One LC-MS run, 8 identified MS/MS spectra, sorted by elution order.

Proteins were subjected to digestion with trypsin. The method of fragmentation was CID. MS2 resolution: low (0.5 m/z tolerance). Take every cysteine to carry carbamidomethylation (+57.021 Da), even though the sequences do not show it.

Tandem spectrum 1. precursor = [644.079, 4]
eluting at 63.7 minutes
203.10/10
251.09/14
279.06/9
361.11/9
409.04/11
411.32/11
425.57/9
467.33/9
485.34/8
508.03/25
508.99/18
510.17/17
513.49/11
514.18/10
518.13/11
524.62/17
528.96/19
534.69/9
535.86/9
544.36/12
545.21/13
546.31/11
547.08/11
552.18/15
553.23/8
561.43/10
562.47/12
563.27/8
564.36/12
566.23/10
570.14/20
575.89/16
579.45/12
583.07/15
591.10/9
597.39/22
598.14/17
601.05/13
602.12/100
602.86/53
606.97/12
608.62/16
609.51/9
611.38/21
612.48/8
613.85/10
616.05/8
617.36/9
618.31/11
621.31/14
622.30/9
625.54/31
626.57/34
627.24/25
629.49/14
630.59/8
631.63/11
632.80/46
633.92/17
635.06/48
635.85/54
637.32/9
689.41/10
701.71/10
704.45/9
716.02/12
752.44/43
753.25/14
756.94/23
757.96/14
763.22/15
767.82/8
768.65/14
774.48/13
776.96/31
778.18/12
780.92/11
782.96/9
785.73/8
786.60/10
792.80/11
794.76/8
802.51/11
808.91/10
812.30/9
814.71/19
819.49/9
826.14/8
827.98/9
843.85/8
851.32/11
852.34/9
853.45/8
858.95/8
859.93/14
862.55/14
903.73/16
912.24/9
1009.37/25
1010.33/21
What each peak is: 621.31 [y5]; 862.55 [y15^2+]; 912.24 [y16^2+ +V]; 579.45 [b11^2+]; 635.85 [b12^2+ +L]; 786.60 [b15^2+ +EGD]; 859.93 [b16^2+ +F]; 602.86 [b17^3+ +S]
Best candidate: APHPPNHVIGHLEGDFSFIVFDK
Estimated probability: 0.99
Other contenders: none close
Chemical formula: C121H173N31O32
Matched intensity: 12%

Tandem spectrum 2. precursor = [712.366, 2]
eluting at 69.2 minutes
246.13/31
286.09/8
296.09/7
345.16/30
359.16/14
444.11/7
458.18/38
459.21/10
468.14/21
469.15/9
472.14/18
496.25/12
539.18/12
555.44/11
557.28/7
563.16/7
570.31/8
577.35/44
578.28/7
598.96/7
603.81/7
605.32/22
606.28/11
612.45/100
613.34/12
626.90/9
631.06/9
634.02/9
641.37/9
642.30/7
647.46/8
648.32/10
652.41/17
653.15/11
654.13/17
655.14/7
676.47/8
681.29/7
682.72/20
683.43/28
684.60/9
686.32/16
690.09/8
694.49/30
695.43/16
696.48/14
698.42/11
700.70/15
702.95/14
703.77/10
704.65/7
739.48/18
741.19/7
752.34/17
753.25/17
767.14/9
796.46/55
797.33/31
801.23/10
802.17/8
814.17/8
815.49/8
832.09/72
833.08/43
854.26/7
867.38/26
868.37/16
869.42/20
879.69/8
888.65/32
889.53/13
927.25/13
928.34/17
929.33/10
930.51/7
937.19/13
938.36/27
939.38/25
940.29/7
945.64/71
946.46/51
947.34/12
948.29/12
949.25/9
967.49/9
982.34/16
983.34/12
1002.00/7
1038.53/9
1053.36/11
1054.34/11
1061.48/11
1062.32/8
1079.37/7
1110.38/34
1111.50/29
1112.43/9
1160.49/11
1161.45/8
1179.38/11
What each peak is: 246.13 [y2 +AR]; 345.16 [y3 +V]; 458.18 [y4 +L]; 605.32 [y5 +F]; 752.34 [y6 +F]; 867.38 [y7 +D]; 1053.36 [y9 +DA]; 1110.38 [y10 +G]; 612.45 [y11^2+ +I]; 557.28 [b6]; 1079.37 [b10]; 296.09 [b3-H2O]; 468.14 [b5-H2O]; 539.18 [b6-H2O]; 654.13 [b7-H2O]; 801.23 [b8-H2O]; 948.29 [b9-H2O]; 1061.48 [b10-H2O]; 1160.49 [b11-H2O]; 286.09 [a3]; 938.36 [y8 or a9]; 459.21 [y4 M+1]; 469.15 [b5-H2O M+1]; 606.28 [y5 M+1]; 655.14 [b7-H2O M+1]; 868.37 [y7 M+1]; 949.25 [b9-H2O M+1]; 1062.32 [b10-H2O M+1]; 1111.50 [y10 M+1]; 1161.45 [b11-H2O M+1]
Best candidate: EAIGDADFFLVAR
Estimated probability: 0.99
Other contenders: none close
Chemical formula: C65H98N16O20
Matched intensity: 34%

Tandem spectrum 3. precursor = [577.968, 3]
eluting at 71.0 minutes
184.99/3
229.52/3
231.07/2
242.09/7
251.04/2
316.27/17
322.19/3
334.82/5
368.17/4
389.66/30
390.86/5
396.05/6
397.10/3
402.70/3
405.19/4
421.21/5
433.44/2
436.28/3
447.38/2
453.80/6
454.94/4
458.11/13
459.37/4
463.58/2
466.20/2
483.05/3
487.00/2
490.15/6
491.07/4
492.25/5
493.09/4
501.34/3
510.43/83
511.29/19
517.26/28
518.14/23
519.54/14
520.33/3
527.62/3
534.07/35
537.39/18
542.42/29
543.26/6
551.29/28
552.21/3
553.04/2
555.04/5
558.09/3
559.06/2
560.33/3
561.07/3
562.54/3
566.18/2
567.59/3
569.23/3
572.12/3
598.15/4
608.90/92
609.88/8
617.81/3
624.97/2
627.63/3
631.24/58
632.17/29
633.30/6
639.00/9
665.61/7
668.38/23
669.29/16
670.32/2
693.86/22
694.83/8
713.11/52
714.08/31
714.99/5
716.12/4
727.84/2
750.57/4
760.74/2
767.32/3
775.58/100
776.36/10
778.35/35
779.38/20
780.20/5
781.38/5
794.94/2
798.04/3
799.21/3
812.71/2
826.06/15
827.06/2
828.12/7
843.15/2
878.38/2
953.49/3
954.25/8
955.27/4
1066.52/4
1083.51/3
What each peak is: 421.21 [y3 +VFR]; 534.07 [y4 +L]; 631.24 [y5 +P]; 316.27 [y5^2+]; 778.35 [y6 +F]; 389.66 [y6^2+]; 453.80 [y7^2+ +K]; 510.43 [y8^2+ +I]; 396.05 [b3 +[Gln->pyro-Glu]-QFH]; 483.05 [b4 +S]; 598.15 [b5 +D]; 713.11 [b6 +D]; 826.06 [b7 +I]; 954.25 [b8 +K]; 551.29 [b9^2+ +F]; 517.26 [y4-NH3]; 632.17 [y5 M+1]; 714.08 [b6 M+1]; 827.06 [b7 M+1]; 955.27 [b8 M+1]
Best candidate: [Gln->pyro-Glu]-QFHSDDIKFPLVFR
Estimated probability: 0.99
Other contenders: none close
Chemical formula: C83H118N20O21
Matched intensity: 43%

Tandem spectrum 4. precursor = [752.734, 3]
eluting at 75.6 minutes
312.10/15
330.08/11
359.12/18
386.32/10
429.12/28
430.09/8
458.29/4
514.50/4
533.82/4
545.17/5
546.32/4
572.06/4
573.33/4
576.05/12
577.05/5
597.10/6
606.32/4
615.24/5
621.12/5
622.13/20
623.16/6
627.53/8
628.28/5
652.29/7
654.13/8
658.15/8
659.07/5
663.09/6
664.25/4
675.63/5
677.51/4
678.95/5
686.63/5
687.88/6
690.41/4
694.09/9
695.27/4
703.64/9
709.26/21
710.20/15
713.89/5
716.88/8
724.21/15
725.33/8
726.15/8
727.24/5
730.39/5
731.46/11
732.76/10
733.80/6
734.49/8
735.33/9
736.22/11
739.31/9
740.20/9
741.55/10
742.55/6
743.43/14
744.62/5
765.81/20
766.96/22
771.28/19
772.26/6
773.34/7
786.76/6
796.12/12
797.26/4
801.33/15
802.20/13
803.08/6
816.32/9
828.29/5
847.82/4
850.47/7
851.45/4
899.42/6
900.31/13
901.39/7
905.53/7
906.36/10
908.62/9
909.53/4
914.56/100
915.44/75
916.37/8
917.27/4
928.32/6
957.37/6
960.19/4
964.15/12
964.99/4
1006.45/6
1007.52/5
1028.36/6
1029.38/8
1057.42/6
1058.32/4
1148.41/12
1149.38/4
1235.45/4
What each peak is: 771.28 [y7]; 386.32 [y7^2+]; 900.31 [y8 +E]; 1028.36 [y9 +Q]; 766.96 [y13^2+]; 816.32 [y14^2+ +V]; 914.56 [y16^2+ +PV]; 964.15 [y17^2+ +V]; 330.08 [b3 +DTI]; 429.12 [b4 +V]; 724.21 [b7 +PVV]; 743.43 [b13^2+]; 312.10 [b3-H2O]; 430.09 [b4 M+1]; 725.33 [b7 M+1]; 772.26 [y7 M+1]; 901.39 [y8 M+1]
Best candidate: DTIVPVVNNYLQEPTDLVAR
Estimated probability: 0.99
Other contenders: none close
Chemical formula: C100H162N26O33
Matched intensity: 31%

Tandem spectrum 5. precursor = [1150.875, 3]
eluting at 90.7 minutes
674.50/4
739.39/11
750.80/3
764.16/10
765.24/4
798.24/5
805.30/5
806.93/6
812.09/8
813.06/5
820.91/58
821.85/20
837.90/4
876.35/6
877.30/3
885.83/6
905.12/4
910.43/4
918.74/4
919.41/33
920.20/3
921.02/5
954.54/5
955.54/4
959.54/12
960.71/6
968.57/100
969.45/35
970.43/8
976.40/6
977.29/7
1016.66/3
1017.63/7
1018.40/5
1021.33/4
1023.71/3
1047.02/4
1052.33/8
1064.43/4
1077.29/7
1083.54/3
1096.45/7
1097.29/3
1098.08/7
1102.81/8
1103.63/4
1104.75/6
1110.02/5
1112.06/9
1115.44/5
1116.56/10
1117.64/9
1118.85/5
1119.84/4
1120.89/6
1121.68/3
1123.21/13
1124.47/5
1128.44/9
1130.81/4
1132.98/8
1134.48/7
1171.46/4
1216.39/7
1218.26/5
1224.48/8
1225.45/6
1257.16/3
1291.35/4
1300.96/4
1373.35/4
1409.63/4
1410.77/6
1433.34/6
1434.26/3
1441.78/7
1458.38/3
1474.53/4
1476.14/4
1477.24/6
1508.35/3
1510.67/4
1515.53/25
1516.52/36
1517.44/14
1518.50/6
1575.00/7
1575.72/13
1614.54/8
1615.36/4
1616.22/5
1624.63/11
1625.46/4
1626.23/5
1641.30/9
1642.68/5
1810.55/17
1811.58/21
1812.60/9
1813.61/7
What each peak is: 1218.26 [y12]; 1515.53 [y15 +PAE]; 1614.54 [y16 +V]; 1810.55 [y18 +PV]; 739.39 [b13^2+]; 820.91 [b14^2+ +Y]; 919.41 [b16^2+ +PV]; 968.57 [b17^2+ +V]; 1474.53 [b26^2+]; 1624.63 [b29^2+ +AEV]; 959.54 [b17-H2O^2+]; 1615.36 [y16 M+1]; 1811.58 [y18 M+1]
Best candidate: LSGDDVGELHYQYYPVVPAEVVEQEMAEVGGA
Estimated probability: 0.99
Other contenders: none close
Chemical formula: C153H228N36O53S
Matched intensity: 35%

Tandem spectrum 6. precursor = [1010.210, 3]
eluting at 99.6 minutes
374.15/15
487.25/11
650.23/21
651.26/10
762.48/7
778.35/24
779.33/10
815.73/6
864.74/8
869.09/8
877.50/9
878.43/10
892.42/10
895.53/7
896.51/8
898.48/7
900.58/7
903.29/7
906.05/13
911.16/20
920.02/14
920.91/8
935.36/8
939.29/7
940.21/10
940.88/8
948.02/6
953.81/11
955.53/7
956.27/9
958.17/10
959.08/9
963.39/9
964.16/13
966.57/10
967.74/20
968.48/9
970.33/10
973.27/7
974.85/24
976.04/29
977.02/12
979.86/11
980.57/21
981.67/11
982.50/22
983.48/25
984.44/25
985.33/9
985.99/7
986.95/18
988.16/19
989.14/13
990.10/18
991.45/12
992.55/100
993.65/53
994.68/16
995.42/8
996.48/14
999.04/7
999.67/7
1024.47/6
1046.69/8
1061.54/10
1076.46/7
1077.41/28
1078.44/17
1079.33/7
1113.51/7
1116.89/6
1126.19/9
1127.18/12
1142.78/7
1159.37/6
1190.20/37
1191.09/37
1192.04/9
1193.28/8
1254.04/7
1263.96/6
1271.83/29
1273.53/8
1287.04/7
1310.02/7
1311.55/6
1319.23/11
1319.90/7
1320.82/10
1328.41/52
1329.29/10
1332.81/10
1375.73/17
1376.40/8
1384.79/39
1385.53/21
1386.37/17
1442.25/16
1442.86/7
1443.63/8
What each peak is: 374.15 [y3 +LNK]; 487.25 [y4 +L]; 650.23 [y5 +Y]; 778.35 [y6 +Q]; 877.50 [y7 +V]; 1077.41 [y9 +AE]; 982.50 [b8]; 920.02 [b16^2+]; 1076.46 [b19^2+ +LAE]; 1126.19 [b20^2+ +V]; 1190.20 [b21^2+ +Q]; 1271.83 [b22^2+ +Y]; 1328.41 [b23^2+ +L]; 1384.79 [b24^2+ +L]; 1061.54 [b9-H2O]; 1319.23 [b23-H2O^2+]; 1375.73 [b24-H2O^2+]; 911.16 [y16^2+ or b16-H2O^2+]; 651.26 [y5 M+1]; 779.33 [y6 M+1]; 1078.44 [y9 M+1]
Best candidate: KFETLSYLPELSETSLLAEVQYLLNK
Estimated probability: 0.99
Other contenders: none close
Chemical formula: C140H222N30O44
Matched intensity: 29%

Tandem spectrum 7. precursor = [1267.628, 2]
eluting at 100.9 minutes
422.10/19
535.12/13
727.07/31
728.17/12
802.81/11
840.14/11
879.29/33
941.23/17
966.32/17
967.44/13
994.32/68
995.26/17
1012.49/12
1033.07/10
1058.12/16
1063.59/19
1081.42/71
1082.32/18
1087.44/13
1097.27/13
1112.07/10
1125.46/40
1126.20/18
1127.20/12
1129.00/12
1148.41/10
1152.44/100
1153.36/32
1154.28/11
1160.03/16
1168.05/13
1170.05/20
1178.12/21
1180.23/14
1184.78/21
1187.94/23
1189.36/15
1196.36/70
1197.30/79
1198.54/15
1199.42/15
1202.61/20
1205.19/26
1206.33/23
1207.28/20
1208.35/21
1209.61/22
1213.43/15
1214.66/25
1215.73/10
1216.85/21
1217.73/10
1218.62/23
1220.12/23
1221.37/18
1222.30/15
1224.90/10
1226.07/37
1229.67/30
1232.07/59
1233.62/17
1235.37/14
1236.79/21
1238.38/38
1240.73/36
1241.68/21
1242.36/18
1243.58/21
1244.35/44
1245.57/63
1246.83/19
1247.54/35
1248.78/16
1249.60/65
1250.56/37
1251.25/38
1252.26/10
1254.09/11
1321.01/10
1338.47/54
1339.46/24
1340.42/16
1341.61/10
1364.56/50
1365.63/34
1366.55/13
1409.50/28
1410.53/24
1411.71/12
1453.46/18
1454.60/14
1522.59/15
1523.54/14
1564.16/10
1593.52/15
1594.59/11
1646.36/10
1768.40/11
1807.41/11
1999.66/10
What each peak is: 422.10 [y3 +FQK]; 535.12 [y4 +L]; 879.29 [y7 +SQE]; 966.32 [y8 +S]; 1081.42 [y9 +D]; 1152.44 [y10 +A]; 1251.25 [y11 +V]; 1338.47 [y12 +S]; 1409.50 [y13 +A]; 1522.59 [y14 +L]; 1593.52 [y15 +A]; 1033.07 [y20^2+]; 727.07 [b7]; 840.14 [b8 +L]; 941.23 [b9 +T]; 1012.49 [b10 +A]; 1125.46 [b11 +L]; 1196.36 [b12 +A]; 1453.46 [b15 +SVA]; 1999.66 [b20]; 994.32 [b10-H2O]; 1364.56 [b14-H2O]; 1097.27 [a11 or y21^2+]; 728.17 [b7 M+1]; 967.44 [y8 M+1]; 1082.32 [y9 M+1]; 1153.36 [y10 M+1]; 1252.26 [y11 M+1]; 1339.46 [y12 M+1]; 1365.63 [b14-H2O M+1]; 1410.53 [y13 M+1]; 1454.60 [b15 M+1]; 1523.54 [y14 M+1]; 1594.59 [y15 M+1]
Best candidate: [Gln->pyro-Glu]-QMVQEGALTALASVADSSQELFQK
Estimated probability: 0.99
Other contenders: none close
Chemical formula: C109H176N28O39S
Matched intensity: 41%

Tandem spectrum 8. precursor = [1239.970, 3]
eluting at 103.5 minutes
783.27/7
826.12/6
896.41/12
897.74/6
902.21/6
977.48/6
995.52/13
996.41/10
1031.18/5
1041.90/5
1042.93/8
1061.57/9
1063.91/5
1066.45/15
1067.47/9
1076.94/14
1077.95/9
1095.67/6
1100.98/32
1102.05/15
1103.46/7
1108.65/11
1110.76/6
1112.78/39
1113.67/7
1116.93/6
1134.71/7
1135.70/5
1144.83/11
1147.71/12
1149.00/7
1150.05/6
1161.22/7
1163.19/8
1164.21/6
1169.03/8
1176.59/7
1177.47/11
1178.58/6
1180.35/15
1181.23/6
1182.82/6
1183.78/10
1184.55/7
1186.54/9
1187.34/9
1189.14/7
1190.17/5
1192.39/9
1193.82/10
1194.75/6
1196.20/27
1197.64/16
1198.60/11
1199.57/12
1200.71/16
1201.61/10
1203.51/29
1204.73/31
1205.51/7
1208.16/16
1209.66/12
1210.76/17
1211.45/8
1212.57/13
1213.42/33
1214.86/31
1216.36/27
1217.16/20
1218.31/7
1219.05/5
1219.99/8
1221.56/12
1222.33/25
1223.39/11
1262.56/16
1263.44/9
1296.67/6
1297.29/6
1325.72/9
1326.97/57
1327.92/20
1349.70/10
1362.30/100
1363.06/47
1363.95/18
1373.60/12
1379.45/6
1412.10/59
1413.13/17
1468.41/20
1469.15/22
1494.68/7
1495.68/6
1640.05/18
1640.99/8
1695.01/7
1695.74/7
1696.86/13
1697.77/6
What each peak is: 1186.54 [y13]; 1076.94 [y23^2+]; 1112.78 [y24^2+ +A]; 1204.73 [y26^2+ +LA]; 1262.56 [y27^2+ +D]; 1326.97 [y28^2+ +E]; 1362.30 [y29^2+ +A]; 1412.10 [y30^2+ +V]; 1468.41 [y31^2+ +L]; 1640.05 [y34^2+ +DDL]; 896.41 [b9]; 995.52 [b10 +V]; 1066.45 [b11 +A]; 1494.68 [b15]; 1373.60 [b29^2+]; 1061.57 [b22-H2O^2+]; 1222.33 [b25-H2O^2+]; 996.41 [b10 M+1]; 1067.47 [b11 M+1]; 1495.68 [b15 M+1]
Best candidate: GGVLLDDLLVAEDLAAAETTTAALHAAAAAAASDTQPGR
Estimated probability: 0.90
Other contenders: none close
Chemical formula: C158H261N45O58
Matched intensity: 35%